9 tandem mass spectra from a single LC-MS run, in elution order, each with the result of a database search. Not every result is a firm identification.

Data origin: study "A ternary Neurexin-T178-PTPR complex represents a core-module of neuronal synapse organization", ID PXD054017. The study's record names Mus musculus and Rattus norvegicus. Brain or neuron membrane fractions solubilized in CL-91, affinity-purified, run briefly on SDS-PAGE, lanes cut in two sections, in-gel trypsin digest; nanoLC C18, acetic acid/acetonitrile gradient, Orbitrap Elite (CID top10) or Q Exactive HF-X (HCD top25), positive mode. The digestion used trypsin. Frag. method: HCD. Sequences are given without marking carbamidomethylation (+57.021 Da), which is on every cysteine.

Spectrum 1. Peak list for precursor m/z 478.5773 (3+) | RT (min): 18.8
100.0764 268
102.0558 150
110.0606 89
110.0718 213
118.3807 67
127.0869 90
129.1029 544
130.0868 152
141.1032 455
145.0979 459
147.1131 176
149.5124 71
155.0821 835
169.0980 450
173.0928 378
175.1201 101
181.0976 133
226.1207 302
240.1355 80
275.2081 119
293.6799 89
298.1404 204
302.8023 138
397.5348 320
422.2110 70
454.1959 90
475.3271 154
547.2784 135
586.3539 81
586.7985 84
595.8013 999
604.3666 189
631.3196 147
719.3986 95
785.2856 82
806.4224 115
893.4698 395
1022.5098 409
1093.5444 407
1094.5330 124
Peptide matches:
1. ATAPAESSDESIKK | almost certain, 99%
Modifications: none
Monoisotopic mass: 1432.7046 Da
From protein: Kalirin (Kalrn, P97924)
Protein positions: 2359-2372
Peak identities:
100.0764 268 none
102.0558 150 Imm-E
110.0606 89 none
110.0718 213 none
118.3807 67 none
127.0869 90 none
129.1029 544 y_1-H2O
130.0868 152 y_1-NH3
141.1032 455 int(AP-CO)
145.0979 459 a_2
147.1131 176 y_1
149.5124 71 none
155.0821 835 b_2-H2O
169.0980 450 int(AP)
173.0928 378 b_2
175.1201 101 none
181.0976 133 none
226.1207 302 b_3-H2O
240.1355 80 int(APA)
275.2081 119 y_2
293.6799 89 y_5-H2O++
298.1404 204 int(PAE)
302.8023 138 none
397.5348 320 y_11+++
422.2110 70 none
454.1959 90 none
475.3271 154 y_4
547.2784 135 y_10++
586.3539 81 y_5-H2O
586.7985 84 y_11-H2O++
595.8013 999 y_11++
604.3666 189 y_5
631.3196 147 y_12++
719.3986 95 y_6
785.2856 82 none
806.4224 115 y_7
893.4698 395 y_8
1022.5098 409 y_9
1093.5444 407 y_10
1094.5330 124 none

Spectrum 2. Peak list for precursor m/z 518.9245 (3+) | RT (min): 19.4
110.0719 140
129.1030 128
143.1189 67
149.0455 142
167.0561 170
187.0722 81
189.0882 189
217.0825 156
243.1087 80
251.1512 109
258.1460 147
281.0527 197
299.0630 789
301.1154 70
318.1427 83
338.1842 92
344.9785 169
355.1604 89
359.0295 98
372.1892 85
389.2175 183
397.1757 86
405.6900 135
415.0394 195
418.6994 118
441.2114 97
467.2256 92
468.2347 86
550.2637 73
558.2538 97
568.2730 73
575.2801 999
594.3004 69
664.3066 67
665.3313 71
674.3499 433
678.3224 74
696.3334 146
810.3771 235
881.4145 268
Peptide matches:
1. SELHTQNAVGENQK | almost certain, 99%
Modifications: none
Monoisotopic mass: 1553.7434 Da
From protein: Contactin associated protein 4 (Predicted) (Cntnap4, A6IZC7)
Protein positions: 1293-1306
Peak identities:
110.0719 140 Imm-H
129.1030 128 y_1-H2O
143.1189 67 none
149.0455 142 none
167.0561 170 none
187.0722 81 int(GE)
189.0882 189 a_2
217.0825 156 b_2
243.1087 80 int(QN)
251.1512 109 int(LH)
258.1460 147 y_2-NH3
281.0527 197 none
299.0630 789 none
301.1154 70 int(GEN)
318.1427 83 none
338.1842 92 none
344.9785 169 none
355.1604 89 none
359.0295 98 none
372.1892 85 y_3-NH3
389.2175 183 y_3
397.1757 86 b_7-NH3++
405.6900 135 b_7++
415.0394 195 none
418.6994 118 none
441.2114 97 b_8++
467.2256 92 b_4
468.2347 86 none
550.2637 73 b_5-H2O
558.2538 97 y_5-NH3
568.2730 73 b_5
575.2801 999 y_5
594.3004 69 none
664.3066 67 none
665.3313 71 none
674.3499 433 y_6
678.3224 74 b_6-H2O
696.3334 146 b_6
810.3771 235 b_7
881.4145 268 b_8

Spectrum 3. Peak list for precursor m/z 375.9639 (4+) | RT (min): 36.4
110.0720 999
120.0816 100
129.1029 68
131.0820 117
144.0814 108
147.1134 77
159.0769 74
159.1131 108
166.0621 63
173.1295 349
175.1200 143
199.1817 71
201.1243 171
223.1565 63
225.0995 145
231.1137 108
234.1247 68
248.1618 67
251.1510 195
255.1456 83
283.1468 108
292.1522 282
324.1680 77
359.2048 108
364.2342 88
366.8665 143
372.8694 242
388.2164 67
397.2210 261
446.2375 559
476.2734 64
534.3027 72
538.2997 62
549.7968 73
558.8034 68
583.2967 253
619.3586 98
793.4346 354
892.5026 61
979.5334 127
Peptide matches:
1. ASLLHSVPLHSSPR | almost certain, 99%
Modifications: none
Monoisotopic mass: 1499.8209 Da
From protein: CLIP-associating protein 2 (Clasp2, Q99JD4)
Protein positions: 994-1007
Peak identities:
110.0720 999 Imm-H
120.0816 100 none
129.1029 68 none
131.0820 117 a_2
144.0814 108 none
147.1134 77 none
159.0769 74 b_2
159.1131 108 none
166.0621 63 none
173.1295 349 int(SL-CO)
175.1200 143 y_1
199.1817 71 none
201.1243 171 int(SL)
223.1565 63 int(LH-CO)
225.0995 145 int(HS)
231.1137 108 none
234.1247 68 none
248.1618 67 none
251.1510 195 int(LH)
255.1456 83 y_2-NH3
283.1468 108 y_5-H2O++
292.1522 282 y_5++
324.1680 77 int(HSV)
359.2048 108 y_3
364.2342 88 int(LLH)
366.8665 143 none
372.8694 242 y_10+++
388.2164 67 y_7-H2O++
397.2210 261 y_7++
446.2375 559 y_4
476.2734 64 none
534.3027 72 none
538.2997 62 none
549.7968 73 y_10-H2O++
558.8034 68 y_10++
583.2967 253 y_5
619.3586 98 none
793.4346 354 y_7
892.5026 61 y_8
979.5334 127 y_9

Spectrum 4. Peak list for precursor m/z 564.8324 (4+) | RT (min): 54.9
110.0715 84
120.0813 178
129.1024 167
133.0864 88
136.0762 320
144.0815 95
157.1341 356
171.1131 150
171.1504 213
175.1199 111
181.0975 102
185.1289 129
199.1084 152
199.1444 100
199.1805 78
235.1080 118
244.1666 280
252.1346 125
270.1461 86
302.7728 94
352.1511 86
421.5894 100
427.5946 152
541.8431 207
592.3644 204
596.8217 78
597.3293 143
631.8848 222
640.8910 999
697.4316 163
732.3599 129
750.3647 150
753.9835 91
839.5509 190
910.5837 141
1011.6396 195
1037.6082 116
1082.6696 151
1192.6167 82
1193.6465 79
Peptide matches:
1. ALDTSYVILPTATATLRPKPK | almost certain, 99%
Modifications: none
Monoisotopic mass: 2255.2889 Da
Peak identities:
110.0715 84 none
120.0813 178 none
129.1024 167 y_1-H2O
133.0864 88 none
136.0762 320 Imm-Y
144.0815 95 none
157.1341 356 a_2
171.1131 150 int(PT-CO)
171.1504 213 none
175.1199 111 none
181.0975 102 int(PT-H2O)
185.1289 129 b_2
199.1084 152 int(PT)
199.1444 100 none
199.1805 78 none
235.1080 118 none
244.1666 280 y_2
252.1346 125 int(PTA-H2O)
270.1461 86 int(PTA)
302.7728 94 none
352.1511 86 int(TSY)
421.5894 100 none
427.5946 152 y_12+++
541.8431 207 y_10++
592.3644 204 y_11++
596.8217 78 none
597.3293 143 none
631.8848 222 y_12-H2O++
640.8910 999 y_12++
697.4316 163 y_13++
732.3599 129 b_7-H2O
750.3647 150 b_7
753.9835 91 y_14++
839.5509 190 y_7
910.5837 141 y_8
1011.6396 195 y_9
1037.6082 116 none
1082.6696 151 y_10
1192.6167 82 none
1193.6465 79 none

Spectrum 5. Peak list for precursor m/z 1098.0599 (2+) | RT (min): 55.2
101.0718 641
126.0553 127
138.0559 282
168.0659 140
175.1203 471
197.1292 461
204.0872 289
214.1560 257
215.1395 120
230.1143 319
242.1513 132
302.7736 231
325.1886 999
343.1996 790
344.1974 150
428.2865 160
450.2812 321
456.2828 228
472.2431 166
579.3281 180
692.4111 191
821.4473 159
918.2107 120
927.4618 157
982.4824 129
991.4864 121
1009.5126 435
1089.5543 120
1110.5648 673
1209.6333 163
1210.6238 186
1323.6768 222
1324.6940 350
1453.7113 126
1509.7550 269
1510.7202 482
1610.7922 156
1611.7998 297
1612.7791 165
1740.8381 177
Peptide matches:
1. LTQIETGENVTGMELEFKR | almost certain, 99%
Modifications: none
Monoisotopic mass: 2194.0940 Da
Peak identities:
101.0718 641 Imm-Q
126.0553 127 none
138.0559 282 none
168.0659 140 none
175.1203 471 y_1
197.1292 461 b_2-H2O
204.0872 289 none
214.1560 257 int(QI-CO)
215.1395 120 b_2
230.1143 319 int(TQ)
242.1513 132 int(QI)
302.7736 231 none
325.1886 999 b_3-H2O
343.1996 790 b_3
344.1974 150 none
428.2865 160 a_4
450.2812 321 y_3
456.2828 228 b_4
472.2431 166 int(TQIE)
579.3281 180 y_4
692.4111 191 y_5
821.4473 159 y_6
918.2107 120 none
927.4618 157 none
982.4824 129 y_17-NH3++
991.4864 121 none
1009.5126 435 y_8
1089.5543 120 parent-NH3++
1110.5648 673 y_9
1209.6333 163 y_10
1210.6238 186 none
1323.6768 222 y_11
1324.6940 350 none
1453.7113 126 none
1509.7550 269 y_13
1510.7202 482 none
1610.7922 156 y_14
1611.7998 297 y_14 M+1
1612.7791 165 none
1740.8381 177 none

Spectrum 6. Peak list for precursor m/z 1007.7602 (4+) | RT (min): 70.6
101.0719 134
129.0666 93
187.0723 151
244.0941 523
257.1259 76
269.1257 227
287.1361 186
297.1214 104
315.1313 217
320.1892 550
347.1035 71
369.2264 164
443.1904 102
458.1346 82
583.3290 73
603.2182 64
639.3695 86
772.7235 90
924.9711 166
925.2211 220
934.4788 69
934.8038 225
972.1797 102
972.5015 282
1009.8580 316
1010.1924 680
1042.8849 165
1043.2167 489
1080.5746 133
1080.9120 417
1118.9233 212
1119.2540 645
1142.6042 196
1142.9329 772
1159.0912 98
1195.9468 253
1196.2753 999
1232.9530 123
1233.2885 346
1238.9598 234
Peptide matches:
1. ADGAQCADLVLLQELDRESQASYSLELVAQDGGRPPR | highly likely, 90%
Modifications: only the fixed ones
Monoisotopic mass: 4026.9705 Da
Peak identities:
101.0719 134 Imm-Q
129.0666 93 none
187.0723 151 b_2
244.0941 523 b_3
257.1259 76 int(GAQ)
269.1257 227 none
287.1361 186 a_4
297.1214 104 b_4-H2O
315.1313 217 b_4
320.1892 550 y_6++
347.1035 71 int(CAD)
369.2264 164 y_3
443.1904 102 b_5
458.1346 82 none
583.3290 73 y_11++
603.2182 64 b_6
639.3695 86 y_6
772.7235 90 y_21+++
924.9711 166 none
925.2211 220 none
934.4788 69 y_25+++
934.8038 225 none
972.1797 102 none
972.5015 282 y_18++
1009.8580 316 y_27+++
1010.1924 680 y_27+++ M+1
1042.8849 165 y_28+++
1043.2167 489 y_28+++ M+1
1080.5746 133 y_29+++
1080.9120 417 y_29+++ M+1
1118.9233 212 y_30+++
1119.2540 645 y_30+++ M+1
1142.6042 196 y_31+++
1142.9329 772 y_31+++ M+1
1159.0912 98 none
1195.9468 253 y_32+++
1196.2753 999 y_32+++ M+1
1232.9530 123 none
1233.2885 346 none
1238.9598 234 none

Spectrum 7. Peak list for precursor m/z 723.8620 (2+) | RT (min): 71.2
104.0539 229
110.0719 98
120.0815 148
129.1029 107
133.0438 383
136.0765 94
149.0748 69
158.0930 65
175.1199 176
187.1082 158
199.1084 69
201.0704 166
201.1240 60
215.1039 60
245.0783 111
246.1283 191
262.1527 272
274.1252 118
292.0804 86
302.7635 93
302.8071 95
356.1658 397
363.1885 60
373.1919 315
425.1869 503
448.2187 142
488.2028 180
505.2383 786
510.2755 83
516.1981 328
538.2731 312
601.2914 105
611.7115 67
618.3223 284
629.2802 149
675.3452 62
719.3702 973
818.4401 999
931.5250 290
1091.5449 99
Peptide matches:
1. (-17.03)-QLMCIVTLGGESR | almost certain, 99%
Modifications: cyclisation to pyroglutamate on the N-terminus
Monoisotopic mass: 1445.7007 Da
From protein: Intercellular adhesion molecule 5 (Icam5, D4A435)
Protein positions: 299-311
Peak identities:
104.0539 229 Imm-M
110.0719 98 none
120.0815 148 none
129.1029 107 none
133.0438 383 Imm-C(cam)
136.0765 94 none
149.0748 69 none
158.0930 65 y_1-NH3
175.1199 176 y_1
187.1082 158 none
199.1084 69 none
201.0704 166 none
201.1240 60 int(VT)
215.1039 60 none
245.0783 111 none
246.1283 191 int(CI-CO)
262.1527 272 y_2
274.1252 118 int(CI)
292.0804 86 int(MC)
302.7635 93 none
302.8071 95 none
356.1658 397 b_3
363.1885 60 none
373.1919 315 int(CIV)
425.1869 503 none
448.2187 142 y_4
488.2028 180 a_4
505.2383 786 y_5
510.2755 83 none
516.1981 328 b_4
538.2731 312 none
601.2914 105 y_6-NH3
611.7115 67 none
618.3223 284 y_6
629.2802 149 b_5
675.3452 62 none
719.3702 973 y_7
818.4401 999 y_8
931.5250 290 y_9
1091.5449 99 y_10

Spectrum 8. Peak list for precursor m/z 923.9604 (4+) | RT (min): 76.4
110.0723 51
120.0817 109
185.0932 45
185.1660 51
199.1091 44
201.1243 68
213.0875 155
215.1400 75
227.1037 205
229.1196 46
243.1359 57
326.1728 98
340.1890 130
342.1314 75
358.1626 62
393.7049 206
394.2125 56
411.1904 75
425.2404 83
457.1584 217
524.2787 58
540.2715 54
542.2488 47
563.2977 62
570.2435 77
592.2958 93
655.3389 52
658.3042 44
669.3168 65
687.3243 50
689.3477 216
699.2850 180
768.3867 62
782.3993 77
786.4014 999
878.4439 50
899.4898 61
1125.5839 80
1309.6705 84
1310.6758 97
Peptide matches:
1. EIDLESIFSLNPDLVPDEDIEPSPELPPPSSSSK | about even, 45%
2. EIDLESIFSLNPDLVPDEDIEPSPEIPPPSSSSK | about even, 45%
Leucine and isoleucine cannot be told apart here.
Peak identities under the best match:
110.0723 51 none
120.0817 109 Imm-F
185.0932 45 int(PS)
185.1660 51 none
199.1091 44 int(EP-CO)
201.1243 68 int(SI)
213.0875 155 int(PD)
215.1400 75 a_2
227.1037 205 int(EP)
229.1196 46 int(ID)
243.1359 57 b_2
326.1728 98 int(PDL)
340.1890 130 int(IEP)
342.1314 75 int(PDE)
358.1626 62 b_3
393.7049 206 y_8++
394.2125 56 none
411.1904 75 int(EPSP)
425.2404 83 int(PDLV)
457.1584 217 int(PDED)
524.2787 58 none
540.2715 54 none
542.2488 47 none
563.2977 62 y_11++
570.2435 77 int(PDEDI)
592.2958 93 y_6
655.3389 52 y_13++
658.3042 44 none
669.3168 65 b_6-H2O
687.3243 50 b_6
689.3477 216 y_7
699.2850 180 int(PDEDIE)
768.3867 62 y_8-H2O
782.3993 77 b_7-H2O
786.4014 999 y_8
878.4439 50 none
899.4898 61 y_9
1125.5839 80 y_11
1309.6705 84 y_13
1310.6758 97 y_13 M+1

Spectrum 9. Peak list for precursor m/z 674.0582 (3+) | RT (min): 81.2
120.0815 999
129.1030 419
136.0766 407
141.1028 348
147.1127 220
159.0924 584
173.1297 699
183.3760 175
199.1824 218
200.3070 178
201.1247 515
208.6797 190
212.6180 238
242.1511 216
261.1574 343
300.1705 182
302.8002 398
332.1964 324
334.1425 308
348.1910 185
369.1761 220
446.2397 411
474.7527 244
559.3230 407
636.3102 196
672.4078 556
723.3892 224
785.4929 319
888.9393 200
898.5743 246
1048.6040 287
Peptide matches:
1. SLFEGLFSLQLLLLNANK | almost certain, 99%
Modifications: none
Monoisotopic mass: 2019.1405 Da
Peak identities:
120.0815 999 Imm-F
129.1030 419 y_1-H2O
136.0766 407 none
141.1028 348 none
147.1127 220 y_1
159.0924 584 none
173.1297 699 a_2
183.3760 175 none
199.1824 218 none
200.3070 178 none
201.1247 515 b_2
208.6797 190 none
212.6180 238 none
242.1511 216 int(LQ)
261.1574 343 y_2
300.1705 182 none
302.8002 398 none
332.1964 324 y_3
334.1425 308 int(FEG)
348.1910 185 b_3
369.1761 220 none
446.2397 411 y_4
474.7527 244 none
559.3230 407 y_5
636.3102 196 none
672.4078 556 y_6
723.3892 224 none
785.4929 319 y_7
888.9393 200 none
898.5743 246 y_8
1048.6040 287 none